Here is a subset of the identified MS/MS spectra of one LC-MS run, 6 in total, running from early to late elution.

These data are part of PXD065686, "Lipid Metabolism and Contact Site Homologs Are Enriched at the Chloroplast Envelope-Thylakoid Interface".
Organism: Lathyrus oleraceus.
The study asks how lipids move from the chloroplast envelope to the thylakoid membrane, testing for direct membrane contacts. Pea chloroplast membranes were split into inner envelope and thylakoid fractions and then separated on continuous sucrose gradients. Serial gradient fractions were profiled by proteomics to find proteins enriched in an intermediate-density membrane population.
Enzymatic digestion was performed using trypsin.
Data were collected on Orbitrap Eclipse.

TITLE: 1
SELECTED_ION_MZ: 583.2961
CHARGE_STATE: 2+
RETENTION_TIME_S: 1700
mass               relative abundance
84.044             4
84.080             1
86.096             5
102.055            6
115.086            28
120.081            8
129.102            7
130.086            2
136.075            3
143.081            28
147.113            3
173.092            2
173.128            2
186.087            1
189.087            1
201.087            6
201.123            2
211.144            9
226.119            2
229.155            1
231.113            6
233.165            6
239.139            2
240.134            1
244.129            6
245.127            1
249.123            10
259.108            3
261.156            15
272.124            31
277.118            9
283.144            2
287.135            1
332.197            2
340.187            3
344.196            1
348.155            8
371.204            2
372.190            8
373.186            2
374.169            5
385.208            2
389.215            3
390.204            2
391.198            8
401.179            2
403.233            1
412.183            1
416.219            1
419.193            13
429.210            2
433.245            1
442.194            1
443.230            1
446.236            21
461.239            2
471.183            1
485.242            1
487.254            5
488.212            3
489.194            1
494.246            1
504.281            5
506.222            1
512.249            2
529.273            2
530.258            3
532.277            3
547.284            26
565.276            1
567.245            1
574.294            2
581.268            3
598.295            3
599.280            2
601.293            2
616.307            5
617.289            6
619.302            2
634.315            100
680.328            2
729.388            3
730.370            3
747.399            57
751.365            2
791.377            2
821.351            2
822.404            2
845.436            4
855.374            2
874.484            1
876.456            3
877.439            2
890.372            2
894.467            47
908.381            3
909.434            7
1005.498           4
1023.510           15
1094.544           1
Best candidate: AAEFLSTGQNK
Confidence: 99%
Molecular formula: C50H80N14O18
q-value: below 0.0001
From protein: LETM1-like protein (KIW84_062264, A0A9D4W7Y5)
Taxon: Pisum sativum
Stretches of unproven order: none
Ions assigned: 84.04 [imm E-H2O], 84.08 [imm K-NH3], 86.10 [imm L/I], 102.06 [imm E], 115.09 [a2], 120.08 [imm F], 129.10 [y1-H2O], 130.09 [y1-NH3], 143.08 [b2], 147.11 [y1], 173.09 [internal AE-CO], 173.13 [internal LS-CO], 186.09 [internal GQ], 189.09 [internal ST], 201.09 [internal AE], 201.12 [internal LS], 244.13 [a3], 249.12 [internal EF-CO], 259.11 [internal EF-H2O], 261.16 [y2], 272.12 [b3], 277.12 [internal EF], 287.14 [internal TGQ], 348.16 [internal AEF], 371.20 [y3-H2O], 372.19 [y3-NH3], 374.17 [internal STGQ], 389.22 [y3], 390.20 [internal EFL], 391.20 [a4], 401.18 [b4-H2O], 419.19 [b4], 429.21 [y4-NH3], 446.24 [y4], 461.24 [internal AEFL], 504.28 [a5], 529.27 [y5-H2O], 530.26 [y5-NH3], 532.28 [b5], 547.28 [y5], 574.29 [prec-H2O^2], 601.29 [b6-H2O], 616.31 [y6-H2O], 617.29 [y6-NH3], 634.32 [y6], 729.39 [y7-H2O], 730.37 [y7-NH3], 747.40 [y7], 876.46 [y8-H2O], 877.44 [y8-NH3], 894.47 [y8], 1005.50 [y9-H2O], 1023.51 [y9], 1094.54 [y10]

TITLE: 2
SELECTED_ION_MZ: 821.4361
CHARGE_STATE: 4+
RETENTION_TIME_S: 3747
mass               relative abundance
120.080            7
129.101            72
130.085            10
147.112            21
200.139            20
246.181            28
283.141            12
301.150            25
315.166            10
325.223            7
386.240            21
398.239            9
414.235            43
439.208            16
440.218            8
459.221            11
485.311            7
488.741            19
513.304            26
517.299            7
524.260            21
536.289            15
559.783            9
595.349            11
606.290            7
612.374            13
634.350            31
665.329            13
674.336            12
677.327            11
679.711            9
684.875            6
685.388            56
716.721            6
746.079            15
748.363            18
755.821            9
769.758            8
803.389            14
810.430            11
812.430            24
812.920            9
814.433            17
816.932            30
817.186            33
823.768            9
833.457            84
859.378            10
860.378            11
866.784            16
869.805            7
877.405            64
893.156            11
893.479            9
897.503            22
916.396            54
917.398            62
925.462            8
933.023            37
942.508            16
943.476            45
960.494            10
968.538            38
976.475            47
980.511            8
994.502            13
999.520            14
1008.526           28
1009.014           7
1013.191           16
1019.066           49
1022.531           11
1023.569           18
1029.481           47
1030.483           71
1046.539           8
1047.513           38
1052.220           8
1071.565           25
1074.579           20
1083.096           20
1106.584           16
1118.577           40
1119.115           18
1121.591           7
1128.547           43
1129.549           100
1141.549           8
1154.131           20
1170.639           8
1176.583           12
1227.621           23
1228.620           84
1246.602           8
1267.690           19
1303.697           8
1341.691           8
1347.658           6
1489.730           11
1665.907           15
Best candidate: KSQDFAAEVAAQTAAKPVTTPVKEEPAAAEVK
Confidence: 99%
Molecular formula: C144H236N38O49
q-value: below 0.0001
From protein: Elongation factor Ts, mitochondrial (EFTS, A0A9D4YQ80)
Taxon: Pisum sativum
Stretches of unproven order: S2-Q3, P17-T19, P26-A27, A28-E30
Ions assigned: 120.08 [imm F], 129.10 [y1-H2O], 130.09 [y1-NH3], 147.11 [y1], 200.14 [internal AK], 246.18 [y2], 283.14 [internal AQT-H2O], 301.15 [internal AQT], 325.22 [internal KPV], 439.21 [b8^2], 440.22 [internal PAAAE], 459.22 [b4], 488.74 [b9^2], 517.30 [y5], 524.26 [b10^2], 536.29 [y10^2], 559.78 [b11^2], 595.35 [internal PVTTPV], 606.29 [b5], 634.35 [y12^2], 665.33 [b13-H2O^2], 674.34 [b13^2], 677.33 [b6], 679.71 [y20^3], 684.88 [y13^2], 685.39 [y7], 746.08 [y22^3], 748.36 [b7], 769.76 [y23^3], 814.43 [y8], 816.93 [prec-H2O^4], 817.19 [prec-NH3^4], 823.77 [b24^3], 833.46 [y16^2], 860.38 [b8-NH3], 866.78 [b25^3], 877.41 [b8], 893.16 [y27^3], 897.50 [y17^2], 925.46 [y9-H2O], 933.02 [y18^2], 943.48 [y9], 968.54 [y19^2], 976.48 [b9], 980.51 [y29^3], 999.52 [b20-H2O^2], 1008.53 [b20^2], 1013.19 [b30^3], 1019.07 [y20^2], 1030.48 [b10-NH3], 1047.51 [b10], 1052.22 [y31^3], 1071.57 [y10], 1074.58 [y21-NH3^2], 1083.10 [y21^2], 1106.58 [b22^2], 1154.13 [y23^2], 1170.64 [y11], 1246.60 [b12], 1267.69 [y12], 1303.70 [y26^2], 1347.66 [b13], 1489.73 [b15], 1665.91 [y16]

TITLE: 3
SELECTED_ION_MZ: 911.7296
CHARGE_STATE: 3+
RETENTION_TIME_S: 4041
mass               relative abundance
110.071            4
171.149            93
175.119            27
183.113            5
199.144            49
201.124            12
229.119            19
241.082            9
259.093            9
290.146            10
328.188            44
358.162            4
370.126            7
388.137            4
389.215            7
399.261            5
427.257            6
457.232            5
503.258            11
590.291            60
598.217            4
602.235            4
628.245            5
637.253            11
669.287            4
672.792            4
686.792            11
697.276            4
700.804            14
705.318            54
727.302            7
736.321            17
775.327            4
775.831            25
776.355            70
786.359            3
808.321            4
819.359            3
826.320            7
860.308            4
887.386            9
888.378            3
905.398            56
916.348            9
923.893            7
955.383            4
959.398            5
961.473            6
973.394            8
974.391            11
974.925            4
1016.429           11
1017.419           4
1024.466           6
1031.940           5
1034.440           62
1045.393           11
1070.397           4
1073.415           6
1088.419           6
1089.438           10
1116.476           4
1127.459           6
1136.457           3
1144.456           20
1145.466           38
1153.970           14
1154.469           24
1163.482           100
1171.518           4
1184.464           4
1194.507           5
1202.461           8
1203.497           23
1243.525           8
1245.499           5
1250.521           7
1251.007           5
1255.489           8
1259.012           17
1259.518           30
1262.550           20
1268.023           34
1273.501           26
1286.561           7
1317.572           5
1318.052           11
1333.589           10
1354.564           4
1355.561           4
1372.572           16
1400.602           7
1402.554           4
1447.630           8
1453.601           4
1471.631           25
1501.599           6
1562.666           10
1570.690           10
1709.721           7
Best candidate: VVEVEDDTHFDNAVEEEADSNVDR
Confidence: 99%
Molecular formula: C112H169N31O49
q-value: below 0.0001
Stretches of unproven order: none
Ions assigned: 110.07 [imm H], 171.15 [a2], 175.12 [y1], 199.14 [b2], 201.12 [internal VE-CO], 229.12 [internal VE], 241.08 [internal EE-H2O], 259.09 [internal EE], 290.15 [y2], 328.19 [b3], 358.16 [internal EVE], 370.13 [internal EEE-H2O], 388.14 [internal EEE], 389.22 [y3], 399.26 [a4], 427.26 [b4], 457.23 [internal VEVE], 503.26 [y4], 590.29 [y5], 700.80 [b12^2], 705.32 [y6], 736.32 [b13^2], 776.36 [y7], 786.36 [b7], 888.38 [y8-NH3], 905.40 [y8], 923.89 [y16^2], 1016.43 [y9-H2O], 1017.42 [y9-NH3], 1024.47 [b9], 1031.94 [y18^2], 1034.44 [y9], 1089.44 [y19^2], 1145.47 [y10-H2O], 1153.97 [y20^2], 1154.47 [y20^2 M+1], 1163.48 [y10], 1171.52 [b10], 1194.51 [y21-H2O^2], 1203.50 [y21^2], 1259.01 [y22-H2O^2], 1259.52 [y22-NH3^2], 1262.55 [y11], 1268.02 [y22^2], 1286.56 [b11], 1317.57 [y23^2], 1333.59 [y12], 1400.60 [b12], 1447.63 [y13], 1471.63 [b13], 1562.67 [y14], 1570.69 [b14], 1709.72 [y15]

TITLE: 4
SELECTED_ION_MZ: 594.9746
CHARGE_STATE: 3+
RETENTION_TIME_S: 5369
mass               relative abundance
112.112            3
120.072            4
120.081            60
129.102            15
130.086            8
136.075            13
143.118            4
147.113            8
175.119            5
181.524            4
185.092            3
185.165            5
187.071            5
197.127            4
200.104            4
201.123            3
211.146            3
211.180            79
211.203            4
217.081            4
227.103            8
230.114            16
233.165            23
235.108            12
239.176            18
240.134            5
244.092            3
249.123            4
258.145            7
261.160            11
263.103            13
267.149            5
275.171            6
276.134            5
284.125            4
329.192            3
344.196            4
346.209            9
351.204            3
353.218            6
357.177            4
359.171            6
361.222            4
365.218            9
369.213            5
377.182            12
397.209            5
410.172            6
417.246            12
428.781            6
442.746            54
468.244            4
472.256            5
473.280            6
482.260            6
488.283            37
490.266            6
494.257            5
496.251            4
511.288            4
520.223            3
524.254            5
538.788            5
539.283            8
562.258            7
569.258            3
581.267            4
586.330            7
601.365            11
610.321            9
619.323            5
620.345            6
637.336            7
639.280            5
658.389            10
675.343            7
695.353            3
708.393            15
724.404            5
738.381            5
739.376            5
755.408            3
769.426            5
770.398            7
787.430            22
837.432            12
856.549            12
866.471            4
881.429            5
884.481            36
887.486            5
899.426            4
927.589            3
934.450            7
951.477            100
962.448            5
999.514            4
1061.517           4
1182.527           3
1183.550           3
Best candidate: IFTQFFDPEGIAAAQK
Confidence: 99%
Molecular formula: C84H123N19O24
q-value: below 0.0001
From protein: Uncharacterized protein (KIW84_076220, A0A9D4VXI3)
Taxon: Pisum sativum
Stretches of unproven order: I1-F2, T3-Q4
Ions assigned: 120.08 [imm F], 129.10 [y1-H2O], 130.09 [y1-NH3], 147.11 [y1], 233.17 [a2], 258.15 [y2-NH3], 261.16 [b2], 275.17 [y2], 284.13 [internal PEG], 344.20 [b3-H2O], 346.21 [y3], 359.17 [internal FTQ-H2O], 377.18 [internal FTQ], 397.21 [internal PEGI], 410.17 [internal FFD], 417.25 [y4], 442.75 [y9^2], 468.24 [internal PEGIA], 472.26 [b4-H2O], 488.28 [y5], 490.27 [b4], 524.25 [internal FTQF], 539.28 [internal PEGIAA], 601.37 [y6], 619.32 [b5-H2O], 637.34 [b5], 658.39 [y7], 769.43 [y8-H2O], 770.40 [y8-NH3], 787.43 [y8], 866.47 [y9-H2O], 881.43 [b7-H2O], 884.48 [y9], 899.43 [b7], 999.51 [y10]

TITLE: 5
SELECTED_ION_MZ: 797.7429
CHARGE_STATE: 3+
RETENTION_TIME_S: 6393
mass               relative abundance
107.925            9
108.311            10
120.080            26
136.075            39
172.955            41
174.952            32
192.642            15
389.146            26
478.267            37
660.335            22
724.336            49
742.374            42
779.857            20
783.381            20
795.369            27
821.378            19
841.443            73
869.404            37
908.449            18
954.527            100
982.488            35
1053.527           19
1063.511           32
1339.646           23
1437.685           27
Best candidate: RDEDLLVLPTDAALFEDPSFK
Confidence: 90%
Molecular formula: C108H167N25O36
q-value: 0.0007
Stretches of unproven order: R1-L6, P9-A12, F15-D17, P18-K21
Ions assigned: 120.08 [imm F], 478.27 [y4], 742.37 [b6], 841.44 [b7], 869.40 [y7], 954.53 [b8], 982.49 [y8], 1053.53 [y9], 1437.69 [y13]

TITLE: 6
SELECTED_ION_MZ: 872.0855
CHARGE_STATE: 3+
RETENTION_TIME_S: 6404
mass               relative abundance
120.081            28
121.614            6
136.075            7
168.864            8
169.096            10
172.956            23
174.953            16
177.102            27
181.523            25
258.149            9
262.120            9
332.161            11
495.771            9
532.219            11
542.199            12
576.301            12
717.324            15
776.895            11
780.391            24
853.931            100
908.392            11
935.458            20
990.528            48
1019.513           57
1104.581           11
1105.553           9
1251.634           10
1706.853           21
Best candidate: GFGGSGNPAYPGGPFFNPLGFGKDEK
Confidence: 90%
Molecular formula: C122H168N30O35
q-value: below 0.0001
Stretches of unproven order: G1-G3, G4-N7, P8-A9, P11-G12, G13-F15, P18-L19, G20-F21, G22-K26
Ions assigned: 120.08 [imm F], 136.08 [imm Y], 169.10 [internal PA], 177.10 [a2], 258.15 [y2-H2O], 262.12 [b3], 332.16 [internal PAY], 495.77 [y9^2], 576.30 [y5], 776.90 [y14^2], 780.39 [y7], 853.93 [y16^2], 908.39 [b10], 935.46 [y17^2], 990.53 [y9], 1019.51 [y19^2], 1104.58 [y10], 1251.63 [y11], 1706.85 [y16]